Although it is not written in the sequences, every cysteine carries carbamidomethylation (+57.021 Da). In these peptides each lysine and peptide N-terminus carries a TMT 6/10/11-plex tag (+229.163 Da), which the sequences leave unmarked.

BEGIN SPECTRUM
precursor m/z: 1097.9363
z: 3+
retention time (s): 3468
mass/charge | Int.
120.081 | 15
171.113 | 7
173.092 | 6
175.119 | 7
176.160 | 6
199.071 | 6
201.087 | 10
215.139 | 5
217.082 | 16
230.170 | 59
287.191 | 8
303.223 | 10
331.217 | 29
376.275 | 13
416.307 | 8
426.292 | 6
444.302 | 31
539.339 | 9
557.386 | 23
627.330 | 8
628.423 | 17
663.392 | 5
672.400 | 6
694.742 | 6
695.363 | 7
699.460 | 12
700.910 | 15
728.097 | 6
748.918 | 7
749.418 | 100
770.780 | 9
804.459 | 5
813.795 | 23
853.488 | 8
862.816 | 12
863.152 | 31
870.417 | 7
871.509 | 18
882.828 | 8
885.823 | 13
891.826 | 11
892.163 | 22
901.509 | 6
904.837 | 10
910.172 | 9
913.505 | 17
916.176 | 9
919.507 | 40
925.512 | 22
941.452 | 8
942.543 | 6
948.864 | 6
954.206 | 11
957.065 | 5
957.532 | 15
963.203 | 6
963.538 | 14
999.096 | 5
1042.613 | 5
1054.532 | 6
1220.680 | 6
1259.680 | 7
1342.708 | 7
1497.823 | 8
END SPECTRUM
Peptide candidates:
  TLLAAGDKDGD[Dehydrated]GKIGVEEFSTLVAES - unlikely
Measured neutral mass: 3290.787 Da
Peak annotations:
ion	m/z
immonium F	120.081
y2-H2O	217.082
intact tag	230.170
a1	303.223
b1	331.217
a2	416.307
b2-H2O	426.292
b2	444.302
b3	557.386
int. KDGD[Dehydrated]	627.330
b4	628.423
b9-H2O 2+	663.392
b9 2+	672.400
b5	699.460
b10 2+	700.910
b11 2+	749.418
b7	871.509
b11	1497.823

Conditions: Species of origin: Mus musculus. Conditions of this sample: strain: C57BL/6 background; material: tibialis anterior muscle; health: mixed: healthy and Duchenne muscular dystrophy models; time: 16 weeks of age; multiplexed genotypes: wild type, mdx, mdx52 (3 mice each); fraction: IEF fraction 11. The digesting enzyme was trypsin. Instrument: Q Exactive; fragmentation: HCD.